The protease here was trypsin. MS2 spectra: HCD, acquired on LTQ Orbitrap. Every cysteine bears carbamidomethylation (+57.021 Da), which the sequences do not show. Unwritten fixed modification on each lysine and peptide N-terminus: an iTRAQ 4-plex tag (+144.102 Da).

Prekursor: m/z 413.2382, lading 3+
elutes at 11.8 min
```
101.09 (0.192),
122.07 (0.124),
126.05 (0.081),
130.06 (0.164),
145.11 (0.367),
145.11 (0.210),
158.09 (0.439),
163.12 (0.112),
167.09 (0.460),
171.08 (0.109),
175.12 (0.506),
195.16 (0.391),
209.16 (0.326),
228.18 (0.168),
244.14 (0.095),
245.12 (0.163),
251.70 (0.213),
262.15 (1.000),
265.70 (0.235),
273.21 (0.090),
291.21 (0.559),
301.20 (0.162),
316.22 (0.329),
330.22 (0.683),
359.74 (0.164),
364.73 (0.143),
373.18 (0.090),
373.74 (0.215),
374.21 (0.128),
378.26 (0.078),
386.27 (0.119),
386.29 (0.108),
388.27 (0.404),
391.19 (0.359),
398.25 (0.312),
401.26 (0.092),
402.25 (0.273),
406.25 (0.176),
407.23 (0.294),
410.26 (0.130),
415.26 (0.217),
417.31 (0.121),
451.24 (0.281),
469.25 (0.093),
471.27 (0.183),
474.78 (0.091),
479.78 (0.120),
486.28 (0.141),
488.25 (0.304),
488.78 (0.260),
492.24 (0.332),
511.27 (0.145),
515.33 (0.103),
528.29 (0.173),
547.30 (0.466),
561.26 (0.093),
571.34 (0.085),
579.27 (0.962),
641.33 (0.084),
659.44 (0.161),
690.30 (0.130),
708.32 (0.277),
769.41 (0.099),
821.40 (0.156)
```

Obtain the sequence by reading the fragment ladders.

Charge 3+ and m/z 413.2382 put the neutral mass of the precursor at 1236.693 Da.

We read the y series from the C-terminus, starting from water plus a proton (19.018):
y1 175.12: +156.10 = R
y2 262.15: +87.03 = S
y3 391.19: +129.04 = E
y4 492.24: +101.05 = T
y5 579.27: +87.03 = S
y6 708.32: +129.05 = E
y7 821.40: +113.08 = L/I
Mass difference, last y ion to MH+: 416.30 = K(+144.10) with the terminal +144.10

b series, read from the N-terminus, starting from a proton (1.007):
b1 417.31: +416.30 = K(+144.10) with the terminal +144.10
b3 659.44: +242.13 = a mass that would fit E + L/I

The peptide comes out as KLESTESR, calculated mass 1236.692 Da. The steps do not tell L from I, so the letters chosen there are not shown by the ladders.

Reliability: very high
Ions assigned: intact tag = 145.11 | y1-NH3 = 158.09 | y1 = 175.12 | b1 2+ = 209.16 | y2-H2O = 244.14 | y2-NH3 = 245.12 | y2 = 262.15 | b2 2+ = 265.70 | b3 2+ = 330.22 | b4-H2O 2+ = 364.73 | y3-H2O = 373.18 | b4 2+ = 373.74 | y3 = 391.19 | prec-H2O 3+ = 407.23 | b5-H2O 2+ = 415.26 | b1 = 417.31 | b6-H2O 2+ = 479.78 | b6 2+ = 488.78 | y4 = 492.24 | y5-H2O = 561.26 | y5 = 579.27 | b3 = 659.44 | y6-H2O = 690.30 | y6 = 708.32 | y7 = 821.40